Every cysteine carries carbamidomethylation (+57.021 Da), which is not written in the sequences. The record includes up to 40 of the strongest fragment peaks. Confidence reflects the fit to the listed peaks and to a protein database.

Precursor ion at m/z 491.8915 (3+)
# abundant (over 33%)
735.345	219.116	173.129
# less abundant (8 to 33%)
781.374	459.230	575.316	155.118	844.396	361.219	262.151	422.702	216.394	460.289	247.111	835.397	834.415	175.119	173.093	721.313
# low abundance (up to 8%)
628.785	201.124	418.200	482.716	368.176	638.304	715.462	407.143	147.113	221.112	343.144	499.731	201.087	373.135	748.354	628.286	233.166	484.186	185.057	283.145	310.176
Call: AEQFYSGDTDGKR
Posterior probability: 90%
Other contenders: none in contention
Calculated mass: 1472.6532 Da
Precursor error: -0.3 ppm
Source protein: 2-oxoglutarate dehydrogenase complex component E1 (ogdha, A0A8M2BJT5)
Neutral mass: 1472.653 Da
Order taken from the database: A1-E2, Q3-F4, G7-K12
Peak assignments:
y1 +R: 175.12
y7: 748.35
y8 +S: 835.40
y8(2+): 418.20
y9(2+) +Y: 499.73
b2 +AE: 201.09
y11-H2O(2+): 628.29
y11-NH3(2+): 628.79
a2: 173.09
Likely interfering peptide: M[Oxidation]VCDVVSR, charge 2, m/z 491.23; its peaks: b2 247.11, y2 262.15, y3 361.22, b3 407.14, y4 460.29, y5 575.32, y6 735.35, y7 834.42

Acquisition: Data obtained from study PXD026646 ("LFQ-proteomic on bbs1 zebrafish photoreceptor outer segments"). The biological material was derived from Danio rerio. The sample: material: photoreceptor outer segments (retina); genotype: bbs1 knockout; time: adult, 5 months; extract: sucrose gradient enriched outer segments. Digestion of the proteins employed trypsin. Instrument = Q Exactive HF; fragmentation = HCD.